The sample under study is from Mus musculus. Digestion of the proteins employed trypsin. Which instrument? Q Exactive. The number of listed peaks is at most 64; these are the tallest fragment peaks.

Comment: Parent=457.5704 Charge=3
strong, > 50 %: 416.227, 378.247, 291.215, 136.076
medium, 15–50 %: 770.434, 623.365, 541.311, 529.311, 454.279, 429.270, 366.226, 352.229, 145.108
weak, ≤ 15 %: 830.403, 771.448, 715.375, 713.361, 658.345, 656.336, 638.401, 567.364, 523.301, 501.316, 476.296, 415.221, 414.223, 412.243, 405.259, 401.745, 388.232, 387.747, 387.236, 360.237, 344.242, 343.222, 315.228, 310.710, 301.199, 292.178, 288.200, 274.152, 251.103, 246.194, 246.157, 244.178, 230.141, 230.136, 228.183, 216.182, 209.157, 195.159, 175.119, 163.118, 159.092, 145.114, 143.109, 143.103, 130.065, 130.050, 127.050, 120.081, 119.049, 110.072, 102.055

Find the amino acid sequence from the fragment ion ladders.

Precursor: m/z 457.5704; charge: 3+; neutral mass: 1369.689 Da.

In the y series, reading runs from the C-terminus and begins at water plus a proton (19.018):
y1 291.215: +272.197 = K(+144.10)
y2 378.247: +87.032 = S
y3 541.311: +163.064 = Y
y4 656.336: +115.025 = D
y5 713.361: +57.025 = G
The gap from the last y ion to the whole peptide (MH+) is 657.34, which corresponds to an unresolved gap

b ladder, read from the N-terminal end, beginning with a proton (1.007):
b1 244.178: +243.171 = V with the terminal +144.10
b2 301.199: +57.021 = G
b3 416.227: +115.028 = D
b4 529.311: +113.084 = L/I
b(n) 715.375: +186.064 = a gap that could be W, or A + D, or E + G
b(n) 830.403: +115.028 = D
(MH+ - H2O) less the final b ion: 522.28 = an unresolved gap

Between the cleavages of b 529.311 and y 713.361, by the precursor mass: 129.03 = E

The peptide in the match is (+144.10)-VGDLEGDYSK(+144.10), at 1369.697 Da by calculation. The steps do not tell L from I, so the letters chosen there are not shown by the ladders.

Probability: 0.99
Fragment matches: 102.055 = imm E; 136.076 = imm Y; 145.108 = cleaved tag; 216.182 = a1+; 244.178 = b1+; 251.103 = int(YS); 291.215 = y1+; 301.199 = b2+; 360.237 = y2-H2O+; 378.247 = y2+; 388.232 = a3+; 416.227 = b3+; 501.316 = a4+; 523.301 = y3-H2O+; 529.311 = b4+; 541.311 = y3+; 656.336 = y4+; 713.361 = y5+; 715.375 = b6+; 830.403 = b7+